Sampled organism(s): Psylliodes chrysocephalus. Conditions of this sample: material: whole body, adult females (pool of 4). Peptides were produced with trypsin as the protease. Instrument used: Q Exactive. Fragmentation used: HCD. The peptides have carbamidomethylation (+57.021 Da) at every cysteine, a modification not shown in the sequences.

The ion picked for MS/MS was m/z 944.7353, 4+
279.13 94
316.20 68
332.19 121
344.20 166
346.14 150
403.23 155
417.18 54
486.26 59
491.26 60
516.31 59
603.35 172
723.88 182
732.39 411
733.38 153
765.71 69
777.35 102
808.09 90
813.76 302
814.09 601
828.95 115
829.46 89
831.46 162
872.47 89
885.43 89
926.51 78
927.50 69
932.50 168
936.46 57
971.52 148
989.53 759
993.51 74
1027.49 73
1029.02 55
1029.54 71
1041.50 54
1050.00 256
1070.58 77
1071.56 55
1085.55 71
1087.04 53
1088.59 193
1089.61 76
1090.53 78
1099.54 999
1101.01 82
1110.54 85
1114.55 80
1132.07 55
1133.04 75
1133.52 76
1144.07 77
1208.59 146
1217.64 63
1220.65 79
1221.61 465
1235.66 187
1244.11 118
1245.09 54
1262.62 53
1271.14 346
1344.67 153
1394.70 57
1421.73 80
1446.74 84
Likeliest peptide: VKIEGDNEPQPTIPHEEGQVPFVFVGTVESIANAK (99%)
Calculated mass: 3774.9105 Da; Precursor error: +0.4 ppm; Bond coverage: 17 of 34; Taxon: Psylliodes chrysocephalus
Assignments: y3 332.19, y4 403.23, y5 516.31, y6 603.35, y7 732.39, y8 831.46, y9 932.50, y10 989.53, y11 1088.59, y12 1235.66, b8 885.43, b10 1110.54, b13 1421.73, b19^2+ 1050.00, b20^2+ 1099.54, b21^3+ 765.71, b22^2+ 1221.61, b23^2+ 1271.14, b24^2+ 1344.67, y10-H2O 971.52, y10-H2O^2+ 486.26, y11-H2O 1070.58, y11-NH3 1071.56, y12-H2O 1217.64, b19-NH3^2+ 1041.50, b20-H2O^2+ 1090.53, b23-NH3^2+ 1262.62, int(VPF) 344.20, int(PFVF) 491.26